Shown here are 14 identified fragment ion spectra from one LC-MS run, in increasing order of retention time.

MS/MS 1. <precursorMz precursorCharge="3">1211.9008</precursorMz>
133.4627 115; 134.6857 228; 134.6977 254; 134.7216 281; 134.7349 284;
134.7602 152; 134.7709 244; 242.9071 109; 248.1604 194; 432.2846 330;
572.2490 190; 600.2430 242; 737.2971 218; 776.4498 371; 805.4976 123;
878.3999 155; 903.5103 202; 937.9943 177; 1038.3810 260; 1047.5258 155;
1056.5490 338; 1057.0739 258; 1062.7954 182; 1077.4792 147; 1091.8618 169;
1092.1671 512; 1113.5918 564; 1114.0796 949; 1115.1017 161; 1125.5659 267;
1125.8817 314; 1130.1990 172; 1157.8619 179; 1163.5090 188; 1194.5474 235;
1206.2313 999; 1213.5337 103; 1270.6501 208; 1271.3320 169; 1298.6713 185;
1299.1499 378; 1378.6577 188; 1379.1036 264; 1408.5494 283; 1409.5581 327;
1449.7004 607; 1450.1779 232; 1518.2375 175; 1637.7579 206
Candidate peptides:
#1 METTHHGEDASPDNPPRQQKSGNTDEQTIALTK, probability 0.90
Modifications: none; Molecular formula: C148H237N47O58S; Bond coverage: 8 of 32; Protein's organism: Akkermansia muciniphila
Explained peaks:
248.16  y2
432.28  y4
903.51  y8
1056.55  y19++
1113.59  y20++
1298.67  y24++
600.24  b5
737.30  b6
1038.38  b9
1408.55  b13
1163.51  b21-H2O++
572.25  a5
1206.23  p-NH3+++
1409.56  b13 iso1

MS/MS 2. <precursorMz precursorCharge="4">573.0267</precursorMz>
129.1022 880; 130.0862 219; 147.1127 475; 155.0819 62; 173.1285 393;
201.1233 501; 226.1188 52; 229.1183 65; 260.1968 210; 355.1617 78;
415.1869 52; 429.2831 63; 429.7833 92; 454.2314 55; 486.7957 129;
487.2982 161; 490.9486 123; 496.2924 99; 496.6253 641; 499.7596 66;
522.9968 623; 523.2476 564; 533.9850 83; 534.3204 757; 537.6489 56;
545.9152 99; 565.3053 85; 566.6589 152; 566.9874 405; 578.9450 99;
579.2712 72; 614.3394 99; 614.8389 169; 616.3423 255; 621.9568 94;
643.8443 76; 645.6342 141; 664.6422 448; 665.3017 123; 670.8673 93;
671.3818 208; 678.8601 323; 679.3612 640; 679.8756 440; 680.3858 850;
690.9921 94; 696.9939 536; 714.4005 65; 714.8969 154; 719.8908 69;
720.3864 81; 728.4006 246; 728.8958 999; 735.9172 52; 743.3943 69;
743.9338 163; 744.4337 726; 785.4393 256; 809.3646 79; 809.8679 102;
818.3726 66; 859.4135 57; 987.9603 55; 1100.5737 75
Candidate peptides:
#1 SLPGAEVYASSNDGRVRDHCR, probability 0.90
Modifications: none; Molecular formula: C93H149N33O33S; Bond coverage: 8 of 20; Protein's organism: Akkermansia muciniphila
Explained peaks:
415.19  y3
499.76  y8++
818.37  y14++
545.92  y14+++
578.95  y15+++
621.96  y16+++
645.63  y17+++
664.64  y18+++
696.99  y19+++
523.00  y19++++
201.12  b2
809.36  y14-H2O++
809.87  y14-NH3++
173.13  a2
523.25  y19++++ iso1

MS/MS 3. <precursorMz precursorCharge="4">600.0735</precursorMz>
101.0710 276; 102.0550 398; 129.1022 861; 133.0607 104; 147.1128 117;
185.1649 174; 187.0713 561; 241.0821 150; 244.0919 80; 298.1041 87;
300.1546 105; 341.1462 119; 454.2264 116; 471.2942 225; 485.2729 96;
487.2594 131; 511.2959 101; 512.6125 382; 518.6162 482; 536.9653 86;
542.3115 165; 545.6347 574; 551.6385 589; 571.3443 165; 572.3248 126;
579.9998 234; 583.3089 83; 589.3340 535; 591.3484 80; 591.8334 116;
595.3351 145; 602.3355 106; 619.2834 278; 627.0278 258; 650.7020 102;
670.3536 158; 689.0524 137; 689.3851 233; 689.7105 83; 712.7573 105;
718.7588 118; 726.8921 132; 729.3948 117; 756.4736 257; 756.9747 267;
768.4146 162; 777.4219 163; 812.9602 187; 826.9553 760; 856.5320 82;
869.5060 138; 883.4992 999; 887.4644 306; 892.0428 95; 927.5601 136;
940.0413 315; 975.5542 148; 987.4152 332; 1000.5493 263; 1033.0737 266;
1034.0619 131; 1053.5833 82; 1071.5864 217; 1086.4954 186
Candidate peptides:
#1 GSANMIRKRTSHITVILADQEG, probability 0.90
Modifications: none; Molecular formula: C100H173N33O33S; Bond coverage: 8 of 21; Protein's organism: Akkermansia muciniphila
Explained peaks:
670.35  b12++
726.89  b13++
777.42  b14++
518.62  b14+++
826.96  b15++
551.64  b15+++
883.50  b16++
589.33  b16+++
940.04  b17++
627.03  b17+++
975.55  b18++
650.70  b18+++
1033.07  b19++
689.05  b19+++
187.07  y2-H2O
768.41  b14-H2O++
300.15  int(LAD)
101.07  Imm-Q
102.06  Imm-E
689.39  b19+++ iso1

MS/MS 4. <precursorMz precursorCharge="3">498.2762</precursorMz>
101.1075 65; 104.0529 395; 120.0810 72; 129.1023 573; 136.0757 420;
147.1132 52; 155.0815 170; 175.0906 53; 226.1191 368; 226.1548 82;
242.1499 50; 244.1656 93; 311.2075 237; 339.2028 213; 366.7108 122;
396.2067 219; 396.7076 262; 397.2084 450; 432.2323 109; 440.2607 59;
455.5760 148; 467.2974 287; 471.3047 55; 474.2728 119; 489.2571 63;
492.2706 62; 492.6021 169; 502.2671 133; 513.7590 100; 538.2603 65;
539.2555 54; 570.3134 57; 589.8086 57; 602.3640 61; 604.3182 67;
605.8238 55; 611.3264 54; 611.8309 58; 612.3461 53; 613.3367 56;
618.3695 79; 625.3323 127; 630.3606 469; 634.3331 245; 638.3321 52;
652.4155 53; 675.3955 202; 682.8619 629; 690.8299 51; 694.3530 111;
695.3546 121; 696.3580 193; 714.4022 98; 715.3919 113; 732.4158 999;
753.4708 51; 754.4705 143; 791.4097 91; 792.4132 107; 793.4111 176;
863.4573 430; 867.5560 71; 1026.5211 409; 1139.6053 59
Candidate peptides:
#1 KPGAIYMGGFRAPK, probability 0.99
Modifications: none; Molecular formula: C69H109N19O16S; Bond coverage: 13 of 13; Protein's organism: Akkermansia muciniphila
Explained peaks:
147.11  y1
244.17  y2
471.30  y4
618.37  y5
675.40  y6
732.42  y7
366.71  y7++
863.46  y8
432.23  y8++
1026.52  y9
513.76  y9++
1139.61  y10
605.82  y11++
634.33  y12++
682.86  y13++
455.58  y13+++
226.15  b2
467.30  b5
630.36  b6
589.81  b11++
625.33  b12++
129.10  y1-H2O
715.39  y7-NH3
612.35  b6-H2O
613.34  b6-NH3
101.11  a1
602.36  a6
492.27  p-H2O+++
492.60  p-NH3+++
155.08  int(PG)
226.12  int(PGA)
242.15  int(GAI)
339.20  int(PGAI)
502.27  int(PGAIY)
104.05  Imm-M
120.08  Imm-F
136.08  Imm-Y

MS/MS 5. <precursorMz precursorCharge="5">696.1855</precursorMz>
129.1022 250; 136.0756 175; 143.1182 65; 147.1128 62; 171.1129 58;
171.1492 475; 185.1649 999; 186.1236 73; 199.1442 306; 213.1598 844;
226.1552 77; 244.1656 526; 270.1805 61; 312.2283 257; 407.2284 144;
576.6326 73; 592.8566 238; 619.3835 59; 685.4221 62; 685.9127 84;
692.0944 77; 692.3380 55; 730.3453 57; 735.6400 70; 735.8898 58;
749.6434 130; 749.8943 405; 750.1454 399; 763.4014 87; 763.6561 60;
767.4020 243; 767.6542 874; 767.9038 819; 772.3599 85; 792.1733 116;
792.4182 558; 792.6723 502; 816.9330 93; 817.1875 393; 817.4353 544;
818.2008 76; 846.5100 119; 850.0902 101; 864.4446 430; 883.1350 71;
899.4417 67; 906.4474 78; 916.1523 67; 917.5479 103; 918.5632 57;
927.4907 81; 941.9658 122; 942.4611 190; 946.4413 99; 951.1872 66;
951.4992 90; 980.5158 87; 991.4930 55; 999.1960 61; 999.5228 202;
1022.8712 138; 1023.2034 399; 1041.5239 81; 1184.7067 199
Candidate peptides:
#1 LVVVAGSAGNGKEERPTPMVDGKPGLAGGIVIYPK, probability 0.90
Modifications: none; Molecular formula: C155H258N42O46S; Bond coverage: 14 of 34; Protein's organism: Akkermansia muciniphila
Explained peaks:
147.11  y1
244.17  y2
407.23  y3
619.38  y5
846.51  y8
917.55  y9
1184.71  y12
592.86  y12++
685.42  y14++
927.49  y27+++
951.19  y28+++
999.20  y30+++
1022.87  y31+++
213.16  b2
312.23  b3
129.10  y1-H2O
226.16  y2-H2O
185.16  a2
270.18  int(VVA)
136.08  Imm-Y
999.52  y30+++ iso1
1023.20  y31+++ iso1

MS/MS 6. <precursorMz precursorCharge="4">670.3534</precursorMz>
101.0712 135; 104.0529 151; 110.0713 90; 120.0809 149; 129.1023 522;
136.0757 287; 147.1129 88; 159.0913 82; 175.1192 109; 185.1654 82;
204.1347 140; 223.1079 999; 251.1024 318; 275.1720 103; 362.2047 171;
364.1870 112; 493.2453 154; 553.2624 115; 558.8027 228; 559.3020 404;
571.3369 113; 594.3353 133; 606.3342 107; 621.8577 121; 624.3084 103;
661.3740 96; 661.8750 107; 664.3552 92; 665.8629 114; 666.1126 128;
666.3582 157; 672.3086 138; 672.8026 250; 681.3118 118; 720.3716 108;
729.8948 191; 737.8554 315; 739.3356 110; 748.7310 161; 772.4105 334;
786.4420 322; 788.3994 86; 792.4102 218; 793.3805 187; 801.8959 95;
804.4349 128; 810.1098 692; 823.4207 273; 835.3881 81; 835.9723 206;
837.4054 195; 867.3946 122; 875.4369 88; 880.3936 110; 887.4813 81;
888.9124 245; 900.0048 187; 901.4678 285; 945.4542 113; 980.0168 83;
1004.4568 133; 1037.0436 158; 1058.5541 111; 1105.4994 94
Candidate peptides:
#1 SYLAKGEKGVAARLQEAADNLMSAGK, probability 0.99
Modifications: none; Molecular formula: C114H192N34O38S; Bond coverage: 13 of 25; Protein's organism: Akkermansia muciniphila
Explained peaks:
147.11  y1
204.13  y2
275.17  y3
362.20  y4
493.25  y5
606.33  y6
720.37  y7
823.42  y16++
901.47  y18++
1058.55  y21++
748.73  y22+++
772.41  y23+++
810.11  y24+++
251.10  b2
364.19  b3
980.02  b19++
1037.04  b20++
129.10  y1-H2O
223.11  a2
101.07  Imm-Q
104.05  Imm-M
136.08  Imm-Y
Looks chimeric with: YMKGLAQLCAQIQQTHQDASGSFR, 4+, precursor 671.08. Ions: y1 175.12, y6 624.31, y7 739.34, b7 792.41, y8 867.39, y9 1004.46, y10 1105.50

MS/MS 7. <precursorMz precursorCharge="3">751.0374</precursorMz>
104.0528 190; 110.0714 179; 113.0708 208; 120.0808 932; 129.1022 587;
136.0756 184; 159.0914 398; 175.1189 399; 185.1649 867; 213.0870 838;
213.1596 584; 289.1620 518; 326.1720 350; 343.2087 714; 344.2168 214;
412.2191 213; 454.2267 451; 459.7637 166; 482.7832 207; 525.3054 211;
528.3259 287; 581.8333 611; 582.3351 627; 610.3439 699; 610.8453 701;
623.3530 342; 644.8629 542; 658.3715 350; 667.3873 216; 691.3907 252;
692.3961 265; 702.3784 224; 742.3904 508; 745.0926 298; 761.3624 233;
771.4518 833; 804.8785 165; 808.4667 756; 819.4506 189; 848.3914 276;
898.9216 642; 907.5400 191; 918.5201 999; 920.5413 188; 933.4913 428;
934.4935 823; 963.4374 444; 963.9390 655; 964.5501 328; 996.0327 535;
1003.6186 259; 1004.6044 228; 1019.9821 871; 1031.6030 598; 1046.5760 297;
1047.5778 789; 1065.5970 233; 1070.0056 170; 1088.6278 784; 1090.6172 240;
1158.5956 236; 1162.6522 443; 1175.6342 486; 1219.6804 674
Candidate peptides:
#1 IVLETSSPLFYDYYRDNR, probability 0.90
Modifications: none; Molecular formula: C103H151N25O32; Bond coverage: 8 of 17; Protein's organism: Akkermansia muciniphila
Explained peaks:
175.12  y1
289.16  y2
761.36  y11++
804.88  y12++
848.39  y13++
898.92  y14++
963.44  y15++
1019.98  y16++
213.16  b2
185.16  a2
120.08  Imm-F
136.08  Imm-Y
963.94  y15++ iso1

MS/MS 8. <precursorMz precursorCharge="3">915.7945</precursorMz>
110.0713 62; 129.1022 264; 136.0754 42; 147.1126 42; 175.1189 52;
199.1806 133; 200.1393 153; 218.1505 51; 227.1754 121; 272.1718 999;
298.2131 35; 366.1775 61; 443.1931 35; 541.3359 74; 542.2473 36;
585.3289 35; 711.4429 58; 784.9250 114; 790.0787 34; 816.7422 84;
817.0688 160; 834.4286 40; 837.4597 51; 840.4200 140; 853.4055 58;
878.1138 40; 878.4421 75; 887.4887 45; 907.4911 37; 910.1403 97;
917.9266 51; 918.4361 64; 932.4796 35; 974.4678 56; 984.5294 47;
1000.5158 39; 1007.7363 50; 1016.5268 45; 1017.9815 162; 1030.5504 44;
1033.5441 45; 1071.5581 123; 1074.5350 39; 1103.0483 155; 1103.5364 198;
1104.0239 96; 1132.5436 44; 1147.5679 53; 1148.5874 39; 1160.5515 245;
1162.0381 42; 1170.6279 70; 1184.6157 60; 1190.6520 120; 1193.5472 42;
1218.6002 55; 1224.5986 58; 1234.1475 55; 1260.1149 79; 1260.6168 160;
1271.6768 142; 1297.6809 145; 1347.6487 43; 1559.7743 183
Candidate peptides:
#1 LLAKDGLSLEEASAEAMEARWQQAK, probability 0.90
Modifications: none; Molecular formula: C118H193N33O40S; Bond coverage: 18 of 24; Protein's organism: Akkermansia muciniphila
Explained peaks:
147.11  y1
218.15  y2
887.49  y7
1016.53  y8
1147.57  y9
1218.60  y10
1347.65  y11
853.41  y15++
917.93  y16++
974.47  y17++
1017.98  y18++
1074.54  y19++
1103.05  y20++
1160.55  y21++
1224.60  y22++
1260.11  y23++
878.11  y24+++
227.18  b2
298.21  b3
541.34  b5
711.44  b7
585.33  b11++
129.10  y1-H2O
200.14  y2-H2O
199.18  a2
878.44  y24+++ iso1
918.44  y16++ iso1
1260.62  y23++ iso1
Looks chimeric with: FDPTVTVSFHLTVDPR, 2+, precursor 915.97. Ions: y1 175.12, y2 272.17, y7 837.46, y8 984.53, y9 1071.56, y10 1170.63, y11 1271.68, b14 1559.77

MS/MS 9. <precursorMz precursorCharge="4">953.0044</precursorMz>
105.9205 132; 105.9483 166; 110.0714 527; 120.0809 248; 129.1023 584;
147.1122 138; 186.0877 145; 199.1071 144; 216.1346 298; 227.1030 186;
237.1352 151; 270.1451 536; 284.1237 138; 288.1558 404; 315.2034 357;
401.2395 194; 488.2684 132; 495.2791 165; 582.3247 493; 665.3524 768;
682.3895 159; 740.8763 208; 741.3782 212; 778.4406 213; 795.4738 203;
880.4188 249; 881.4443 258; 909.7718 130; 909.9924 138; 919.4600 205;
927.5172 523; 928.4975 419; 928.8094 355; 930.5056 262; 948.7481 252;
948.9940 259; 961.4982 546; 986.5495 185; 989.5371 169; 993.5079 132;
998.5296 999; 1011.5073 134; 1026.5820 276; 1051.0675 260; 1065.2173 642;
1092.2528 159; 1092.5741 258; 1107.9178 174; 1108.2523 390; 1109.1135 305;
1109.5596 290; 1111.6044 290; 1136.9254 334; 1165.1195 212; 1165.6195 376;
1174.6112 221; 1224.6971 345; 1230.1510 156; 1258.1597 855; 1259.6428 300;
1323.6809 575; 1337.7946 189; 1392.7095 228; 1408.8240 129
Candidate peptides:
#1 SSILSKPVDVHMGELDELSSSRPLEIPEQFSIIR, probability 0.90
Modifications: none; Molecular formula: C167H274N44O55S; Bond coverage: 14 of 33; Protein's organism: Akkermansia muciniphila
Explained peaks:
989.54  y8
495.28  y8++
986.55  y17++
1051.07  y18++
1165.12  y20++
1258.16  y22++
1323.68  y23++
961.50  y25+++
1065.22  y28+++
1107.92  y29+++
288.16  b3
401.24  b4
488.27  b5
927.52  b9
1026.58  b10
582.32  b11++
740.88  b14++
919.46  b17++
1136.93  b31+++
1174.61  b32+++
270.15  b3-H2O
795.47  b8-NH3
948.75  p-NH3++++
199.11  int(PE-CO)
216.13  int(SK)
227.10  int(PE)
237.14  int(VH)
110.07  Imm-H
120.08  Imm-F
741.38  b14++ iso1
948.99  p-NH3++++ iso1
1108.25  y29+++ iso1
1165.62  y20++ iso1

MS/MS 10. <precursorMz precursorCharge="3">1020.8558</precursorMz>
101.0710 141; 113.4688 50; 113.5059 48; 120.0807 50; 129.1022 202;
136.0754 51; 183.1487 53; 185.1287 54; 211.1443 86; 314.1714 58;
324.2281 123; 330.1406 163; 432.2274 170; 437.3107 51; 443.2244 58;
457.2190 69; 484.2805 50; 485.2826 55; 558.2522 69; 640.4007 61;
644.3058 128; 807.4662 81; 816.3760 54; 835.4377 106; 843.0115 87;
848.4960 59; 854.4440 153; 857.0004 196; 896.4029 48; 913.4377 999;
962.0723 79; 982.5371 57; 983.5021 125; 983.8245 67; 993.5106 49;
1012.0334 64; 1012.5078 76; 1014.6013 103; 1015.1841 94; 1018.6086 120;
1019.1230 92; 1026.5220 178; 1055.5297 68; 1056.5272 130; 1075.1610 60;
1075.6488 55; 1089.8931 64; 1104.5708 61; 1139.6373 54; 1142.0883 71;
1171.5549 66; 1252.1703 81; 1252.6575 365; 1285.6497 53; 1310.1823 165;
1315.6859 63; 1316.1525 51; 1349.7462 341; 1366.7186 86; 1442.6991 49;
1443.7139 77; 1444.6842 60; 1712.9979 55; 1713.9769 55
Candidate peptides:
#1 NSQIDPAGMKEFMKGISMLKPIPDGPMK, probability 0.90
Modifications: none; Molecular formula: C134H222N34O39S4; Bond coverage: 7 of 27; Protein's organism: Akkermansia muciniphila
Explained peaks:
432.23  y4
644.31  y6
854.44  y8
982.54  y9
330.14  b3
443.22  b4
558.25  b5
129.10  y1-H2O
1015.18  p-NH3+++
101.07  Imm-Q
120.08  Imm-F
Looks chimeric with: KIVGLEGFGIKITEQVPLIIPPNEQNSK, 3+, precursor 1021.25. Ions: b6 640.40, y8 913.44, b10 1014.60, y9 1026.52, y12 1349.75, b16 1713.00

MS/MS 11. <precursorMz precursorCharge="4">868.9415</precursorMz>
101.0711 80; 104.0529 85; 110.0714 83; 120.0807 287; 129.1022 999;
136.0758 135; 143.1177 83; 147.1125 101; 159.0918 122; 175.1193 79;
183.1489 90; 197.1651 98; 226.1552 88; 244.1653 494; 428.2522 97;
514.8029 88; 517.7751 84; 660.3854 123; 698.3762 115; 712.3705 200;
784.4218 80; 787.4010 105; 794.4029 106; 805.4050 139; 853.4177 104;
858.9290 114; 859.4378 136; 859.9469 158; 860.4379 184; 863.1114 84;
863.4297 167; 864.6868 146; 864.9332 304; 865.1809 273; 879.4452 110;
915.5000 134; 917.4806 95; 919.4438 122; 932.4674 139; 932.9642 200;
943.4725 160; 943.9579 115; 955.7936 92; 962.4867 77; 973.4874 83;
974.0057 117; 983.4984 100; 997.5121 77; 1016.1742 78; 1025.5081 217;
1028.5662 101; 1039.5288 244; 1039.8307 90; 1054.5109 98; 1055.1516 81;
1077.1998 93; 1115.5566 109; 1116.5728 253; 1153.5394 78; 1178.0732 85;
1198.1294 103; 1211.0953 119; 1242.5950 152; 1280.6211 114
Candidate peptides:
#1 KIADMVEKHGSNIWFELSDEDLCERLGLPK, probability 0.90
Modifications: none; Molecular formula: C153H242N40O48S2; Bond coverage: 13 of 29; Protein's organism: Akkermansia muciniphila
Explained peaks:
147.11  y1
244.17  y2
514.80  y9++
794.40  y14++
858.93  y15++
932.47  y16++
1025.51  y17++
1211.10  y21++
1115.56  y29+++
428.25  b4
787.40  b7
915.50  b8
712.37  b13++
805.41  b14++
943.47  b16++
853.42  b22+++
1077.20  b28+++
129.10  y1-H2O
226.16  y2-H2O
517.78  b9-H2O++
864.69  p-NH3++++
104.05  Imm-M
110.07  Imm-H
120.08  Imm-F
159.09  Imm-W
859.44  y15++ iso1
859.95  y15++ iso2
864.93  p-NH3++++ iso1
865.18  p-NH3++++ iso2
932.96  y16++ iso1

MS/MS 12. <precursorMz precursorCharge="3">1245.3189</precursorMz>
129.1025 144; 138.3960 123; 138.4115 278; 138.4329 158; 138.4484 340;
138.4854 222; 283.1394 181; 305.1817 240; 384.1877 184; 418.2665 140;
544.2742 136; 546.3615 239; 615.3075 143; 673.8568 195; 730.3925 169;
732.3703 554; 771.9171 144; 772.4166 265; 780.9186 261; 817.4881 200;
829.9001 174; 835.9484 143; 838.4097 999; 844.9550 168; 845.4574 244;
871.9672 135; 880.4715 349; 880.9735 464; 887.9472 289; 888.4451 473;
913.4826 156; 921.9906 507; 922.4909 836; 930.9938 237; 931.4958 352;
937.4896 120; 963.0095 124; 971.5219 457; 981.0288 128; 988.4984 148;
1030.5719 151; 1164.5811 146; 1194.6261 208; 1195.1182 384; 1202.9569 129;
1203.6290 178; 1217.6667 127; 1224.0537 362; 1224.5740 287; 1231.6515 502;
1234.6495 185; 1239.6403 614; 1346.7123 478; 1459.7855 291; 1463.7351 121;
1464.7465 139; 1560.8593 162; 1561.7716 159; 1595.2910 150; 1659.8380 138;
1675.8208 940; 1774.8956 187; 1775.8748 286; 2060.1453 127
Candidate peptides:
#1 ASSQQLVTRFLDLTQATVVPDWLECDRDKLTGK, probability 0.99
Modifications: none; Molecular formula: C163H265N45O53S; Bond coverage: 16 of 32; Protein's organism: Akkermansia muciniphila
Explained peaks:
305.18  y3
418.27  y4
546.36  y5
817.49  y7
1164.58  y10
1463.74  y12
732.37  y12++
1675.82  y14
838.41  y14++
1774.90  y15
887.95  y15++
937.49  y16++
1194.63  y21++
615.31  b6
971.52  b9
1346.71  b12
673.86  b12++
1459.79  b13
730.39  b13++
1560.86  b14
780.92  b14++
844.96  b15++
880.47  b16++
930.99  b17++
129.10  y1-H2O
829.90  y14-NH3++
771.92  b14-H2O++
772.42  b14-NH3++
835.95  b15-H2O++
871.97  b16-NH3++
921.99  b17-H2O++
922.49  b17-NH3++
1239.64  p-NH3+++
845.46  b15++ iso1
880.97  b16++ iso1
888.45  y15++ iso1
931.50  b17++ iso1
1195.12  y21++ iso1
1464.75  y12 iso1

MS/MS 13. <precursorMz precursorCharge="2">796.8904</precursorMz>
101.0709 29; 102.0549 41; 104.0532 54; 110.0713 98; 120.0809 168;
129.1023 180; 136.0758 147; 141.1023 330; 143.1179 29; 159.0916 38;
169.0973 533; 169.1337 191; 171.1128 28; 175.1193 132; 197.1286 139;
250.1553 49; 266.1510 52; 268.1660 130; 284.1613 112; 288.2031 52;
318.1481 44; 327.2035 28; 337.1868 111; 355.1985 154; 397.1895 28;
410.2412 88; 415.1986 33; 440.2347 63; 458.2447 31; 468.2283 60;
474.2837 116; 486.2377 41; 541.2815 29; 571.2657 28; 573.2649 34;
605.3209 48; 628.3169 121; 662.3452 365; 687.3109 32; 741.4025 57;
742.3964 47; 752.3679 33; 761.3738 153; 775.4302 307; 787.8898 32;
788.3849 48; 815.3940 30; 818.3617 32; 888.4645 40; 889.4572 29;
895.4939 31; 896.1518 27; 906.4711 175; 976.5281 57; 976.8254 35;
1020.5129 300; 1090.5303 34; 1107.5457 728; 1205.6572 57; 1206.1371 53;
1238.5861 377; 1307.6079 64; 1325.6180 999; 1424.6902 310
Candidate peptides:
#1 APVSMSNMLGMWLR, probability 0.99
Modifications: none; Molecular formula: C69H113N19O18S3; Bond coverage: 13 of 13; Protein's organism: Akkermansia muciniphila
Explained peaks:
175.12  y1
288.20  y2
474.28  y3
605.32  y4
662.35  y5
775.43  y6
906.47  y7
1020.51  y8
1107.55  y9
1238.59  y10
1325.62  y11
1424.69  y12
761.37  y13++
169.10  b2
268.17  b3
355.20  b4
486.24  b5
687.31  b7
818.36  b8
1307.61  y11-H2O
752.37  y13-H2O++
250.16  b3-H2O
337.19  b4-H2O
468.23  b5-H2O
141.10  a2
327.20  a4
458.24  a5
787.89  p-H2O++
788.38  p-NH3++
169.13  int(PV-CO)
197.13  int(PV)
266.15  int(PVS-H2O)
284.16  int(PVS)
415.20  int(PVSM)
104.05  Imm-M
159.09  Imm-W
Looks chimeric with: GLM(ox)AKPSGEIIERPITANFREGLSVLEYFISTHGAR, 5+, precursor 796.02. Ions: b2 171.11, b3 318.15, y4 440.23, y5 541.28, y6 628.32, y7 741.40, y8 888.46

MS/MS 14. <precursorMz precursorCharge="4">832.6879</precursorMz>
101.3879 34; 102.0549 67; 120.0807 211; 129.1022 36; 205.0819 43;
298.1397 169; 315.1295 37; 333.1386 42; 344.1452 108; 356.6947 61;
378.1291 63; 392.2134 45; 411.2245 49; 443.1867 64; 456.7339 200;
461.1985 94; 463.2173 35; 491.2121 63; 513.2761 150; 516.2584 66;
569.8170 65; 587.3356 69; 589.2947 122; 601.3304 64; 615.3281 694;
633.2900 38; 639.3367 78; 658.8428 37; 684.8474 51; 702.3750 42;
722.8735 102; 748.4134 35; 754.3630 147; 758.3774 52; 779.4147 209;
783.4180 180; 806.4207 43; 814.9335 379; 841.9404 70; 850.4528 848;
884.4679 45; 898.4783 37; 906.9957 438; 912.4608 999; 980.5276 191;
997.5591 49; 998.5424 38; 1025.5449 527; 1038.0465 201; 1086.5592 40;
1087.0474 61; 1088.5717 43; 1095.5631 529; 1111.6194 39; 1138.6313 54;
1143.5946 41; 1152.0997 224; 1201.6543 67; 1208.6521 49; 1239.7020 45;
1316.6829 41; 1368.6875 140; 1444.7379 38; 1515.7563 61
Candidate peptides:
#1 DRIMVPAEILDDFIAALQDIRETLKQQGE, probability 0.99
Modifications: none; Molecular formula: C145H239N39O48S; Bond coverage: 20 of 28; Protein's organism: Akkermansia muciniphila
Explained peaks:
205.08  y2
333.14  y3
461.20  y4
589.29  y5
702.38  y6
1088.57  y9
1201.65  y10
601.33  y10++
1316.68  y11
658.84  y11++
1444.74  y12
722.87  y12++
779.41  y13++
907.00  y16++
980.53  y17++
1038.05  y18++
1095.56  y19++
1152.10  y20++
1208.65  y21++
516.26  b4
615.33  b5
356.69  b6++
783.42  b7
392.21  b7++
912.46  b8
456.73  b8++
1025.54  b9
513.28  b9++
1138.63  b10
569.82  b10++
1368.69  b12
684.85  b12++
1515.76  b13
758.38  b13++
315.13  y3-H2O
443.19  y4-H2O
898.48  y16-NH3++
1086.56  y19-H2O++
1087.05  y19-NH3++
1143.59  y20-NH3++
587.34  a5
884.47  a8
298.14  int(PAE)
344.15  int(LDD)
378.13  int(DDF)
411.22  int(PAEI)
491.21  int(LDDF)
639.34  int(PAEILD)
102.05  Imm-E
120.08  Imm-F

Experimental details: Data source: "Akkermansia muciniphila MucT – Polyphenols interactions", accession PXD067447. The biological material was derived from Akkermansia muciniphila ATCC BAA-835. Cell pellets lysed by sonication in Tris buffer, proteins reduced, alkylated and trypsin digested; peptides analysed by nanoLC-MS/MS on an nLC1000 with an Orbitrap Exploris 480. The sample: strain: MucT (ATCC BAA-835); material: cells; medium: basal medium; treatment: vehicle control; time: 12 h. Digest: trypsin. Tandem mass spectra were obtained on Orbitrap Exploris 480 by means of HCD fragmentation.